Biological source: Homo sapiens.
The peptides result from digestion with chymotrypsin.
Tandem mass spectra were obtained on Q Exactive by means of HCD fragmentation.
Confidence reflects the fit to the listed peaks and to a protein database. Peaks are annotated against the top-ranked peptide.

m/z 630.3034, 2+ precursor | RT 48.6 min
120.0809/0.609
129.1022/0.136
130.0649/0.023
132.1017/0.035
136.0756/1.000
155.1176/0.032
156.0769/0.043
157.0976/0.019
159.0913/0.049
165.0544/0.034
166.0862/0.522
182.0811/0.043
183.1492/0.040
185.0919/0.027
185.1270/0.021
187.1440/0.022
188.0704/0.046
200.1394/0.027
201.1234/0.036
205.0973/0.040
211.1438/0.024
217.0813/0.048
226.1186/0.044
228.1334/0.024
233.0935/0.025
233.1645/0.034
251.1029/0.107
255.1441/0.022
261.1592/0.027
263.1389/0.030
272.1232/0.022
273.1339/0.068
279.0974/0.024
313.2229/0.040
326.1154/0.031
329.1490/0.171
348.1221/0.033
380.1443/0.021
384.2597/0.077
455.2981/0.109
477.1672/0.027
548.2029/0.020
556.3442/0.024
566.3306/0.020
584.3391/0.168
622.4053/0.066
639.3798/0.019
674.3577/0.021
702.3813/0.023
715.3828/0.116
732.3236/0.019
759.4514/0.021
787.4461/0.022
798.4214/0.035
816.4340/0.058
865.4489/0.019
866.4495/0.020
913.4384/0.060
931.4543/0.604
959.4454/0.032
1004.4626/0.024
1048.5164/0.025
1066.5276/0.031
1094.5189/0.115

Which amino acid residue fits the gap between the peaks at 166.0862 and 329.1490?
Difference 163.0628, in line with tyrosine (Y) (residue mass 163.0633).

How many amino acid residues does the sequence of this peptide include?
Peptide length = 11 residues.

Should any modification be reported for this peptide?
No modification to report.

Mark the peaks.
Imm-Y (136.08), Imm-F (120.08), b9 (931.45), y1 (166.09), y2 (329.15), b6 (584.34), b7 (715.38), b10 (1094.52), b5 (455.30), internal DY-CO (251.10), b4 (384.26), b9-H2O (913.44), b8 (816.43), internal TD (217.08), b3 (313.22), b8-H2O (798.42), internal MTD (348.12), a10 (1066.53), b2 (200.14), internal EMTD (477.17), internal MT (233.09), internal DY (279.10), a6 (556.34), internal AAE (272.12), internal TDY (380.14), internal AL (185.13), b6-H2O (566.33)

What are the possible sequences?
KALAAEMTDYF, 0.99

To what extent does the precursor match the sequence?
The mass error is +1.5 ppm, as the calculated m/z is 630.3025.

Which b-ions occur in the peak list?
b2, b3, b4, b5, b6, b7, b8, b9 and b10.

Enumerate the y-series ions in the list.
y1 and y2.

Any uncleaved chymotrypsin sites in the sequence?
2: after L3 and Y10.